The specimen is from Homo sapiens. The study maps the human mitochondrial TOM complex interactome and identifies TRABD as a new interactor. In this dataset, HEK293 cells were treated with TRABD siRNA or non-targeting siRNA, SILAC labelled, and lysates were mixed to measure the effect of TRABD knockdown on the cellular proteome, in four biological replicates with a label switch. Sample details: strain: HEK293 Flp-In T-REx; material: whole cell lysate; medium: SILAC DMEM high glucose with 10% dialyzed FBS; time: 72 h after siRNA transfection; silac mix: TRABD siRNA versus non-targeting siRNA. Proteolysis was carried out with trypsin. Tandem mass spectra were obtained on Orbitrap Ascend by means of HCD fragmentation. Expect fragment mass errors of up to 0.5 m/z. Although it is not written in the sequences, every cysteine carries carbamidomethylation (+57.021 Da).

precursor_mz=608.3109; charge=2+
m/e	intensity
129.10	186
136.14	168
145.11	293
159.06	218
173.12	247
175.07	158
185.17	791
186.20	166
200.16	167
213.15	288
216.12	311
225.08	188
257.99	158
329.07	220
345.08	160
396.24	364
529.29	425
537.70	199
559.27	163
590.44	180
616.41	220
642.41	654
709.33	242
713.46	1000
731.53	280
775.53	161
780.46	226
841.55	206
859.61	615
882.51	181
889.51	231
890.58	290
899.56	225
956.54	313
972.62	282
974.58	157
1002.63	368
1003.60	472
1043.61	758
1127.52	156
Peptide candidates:
1. TASGWALALCR[Label:13C(6)15N(4)] | 99%
Mods: a heavy SILAC label on R11 | Elemental formula: C46[13C]6H84N12[15N]4O15S | Mass error: -2.7 ppm | Explained intensity: 44% | Cleavages seen: 8 of 10 | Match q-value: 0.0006 | Residues the ladder does not order: T1-A2, A8-L9
Labelled peaks: {"145.11": "a2", "159.06": "imm. W", "173.12": "b2", "185.17": "y1", "345.08": "y2", "529.29": "y4", "642.41": "y5", "713.46": "y6", "882.51": "y7-NH3", "899.56": "y7", "956.54": "y8", "1043.61": "y9"}